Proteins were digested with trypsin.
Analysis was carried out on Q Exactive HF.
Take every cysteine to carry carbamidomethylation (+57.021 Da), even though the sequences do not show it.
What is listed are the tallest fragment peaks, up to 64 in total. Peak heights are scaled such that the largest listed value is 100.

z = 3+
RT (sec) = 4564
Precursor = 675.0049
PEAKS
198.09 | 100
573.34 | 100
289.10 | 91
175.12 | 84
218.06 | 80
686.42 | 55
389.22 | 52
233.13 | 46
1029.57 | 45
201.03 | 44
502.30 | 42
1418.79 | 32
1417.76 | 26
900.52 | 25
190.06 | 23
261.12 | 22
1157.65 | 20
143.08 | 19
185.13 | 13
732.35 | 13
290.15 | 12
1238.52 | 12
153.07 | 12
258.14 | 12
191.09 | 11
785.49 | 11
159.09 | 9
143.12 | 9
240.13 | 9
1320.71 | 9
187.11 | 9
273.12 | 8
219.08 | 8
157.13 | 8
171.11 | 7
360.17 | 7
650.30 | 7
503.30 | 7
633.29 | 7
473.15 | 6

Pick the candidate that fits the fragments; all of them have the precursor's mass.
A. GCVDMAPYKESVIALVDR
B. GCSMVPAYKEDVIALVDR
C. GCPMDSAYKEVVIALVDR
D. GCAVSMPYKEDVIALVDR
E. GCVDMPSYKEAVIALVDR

Option D, GCAVSMPYKEDVIALVDR. Matches (b and y ions) = 9 for A, 13 for B, 9 for C, 15 for D and 9 for E.

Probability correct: 0.99
Annotation:
143.12,int. AV-CO
157.13,int. IA-CO
171.11,int. AV
175.12,y1
185.13,int. IA
187.11,int. VS
190.06,a2
191.09,int. SM-CO
218.06,b2
219.08,int. SM
233.13,int. PY-CO
240.13,int. KE-H2O
258.14,int. KE
261.12,int. PY
273.12,y2-NH3
289.10,b3
290.15,y2
389.22,y3
502.30,y4
573.34,y5
633.29,int. PYKED
686.42,y6
785.49,y7
900.52,y8
1029.57,y9
1157.65,y10
1238.52,b11
1320.71,y11
1417.76,y12